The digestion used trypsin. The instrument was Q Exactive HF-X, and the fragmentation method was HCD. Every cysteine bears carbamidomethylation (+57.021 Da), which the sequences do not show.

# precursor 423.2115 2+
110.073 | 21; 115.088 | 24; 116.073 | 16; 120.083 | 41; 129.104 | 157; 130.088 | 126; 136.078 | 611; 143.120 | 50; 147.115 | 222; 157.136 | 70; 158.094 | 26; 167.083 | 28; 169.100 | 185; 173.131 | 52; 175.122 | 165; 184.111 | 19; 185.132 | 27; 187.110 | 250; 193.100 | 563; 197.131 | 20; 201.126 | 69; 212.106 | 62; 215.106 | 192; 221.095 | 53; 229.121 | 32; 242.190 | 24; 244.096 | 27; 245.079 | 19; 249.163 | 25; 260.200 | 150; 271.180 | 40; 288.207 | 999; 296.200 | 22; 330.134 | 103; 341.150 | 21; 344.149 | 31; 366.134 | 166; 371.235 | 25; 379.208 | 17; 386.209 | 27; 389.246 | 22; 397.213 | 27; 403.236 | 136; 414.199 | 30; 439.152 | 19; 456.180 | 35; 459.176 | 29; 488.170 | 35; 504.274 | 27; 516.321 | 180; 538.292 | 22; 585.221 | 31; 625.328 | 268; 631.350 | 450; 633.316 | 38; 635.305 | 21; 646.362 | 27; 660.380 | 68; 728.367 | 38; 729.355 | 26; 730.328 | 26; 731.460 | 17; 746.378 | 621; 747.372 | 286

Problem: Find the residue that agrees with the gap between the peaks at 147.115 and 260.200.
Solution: Gap of 113.085 observed, consistent with residue mass 113.084 for leucine or isoleucine (L/I).

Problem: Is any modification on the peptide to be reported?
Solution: None.

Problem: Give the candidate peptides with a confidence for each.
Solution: GYSDYIK (85%) / none of these (15%)

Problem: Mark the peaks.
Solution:
* 147.115 = y1
* 260.200 = y2
* 538.292 = y4
* 625.328 = y5
* 221.095 = b2
* 129.104 = y1-H2O
* 130.088 = y1-NH3
* 242.190 = y2-H2O
* 193.100 = a2
* 366.134 = int YSD
* 136.078 = imm Y
Likely co-fragmented peptide: VDDIDIR, charge 2, m/z 423.23; its peaks: y1 175.122, b2 215.106, y2 288.207, b3 330.134, y3 403.236, y4 516.321, y5 631.350, y6 746.378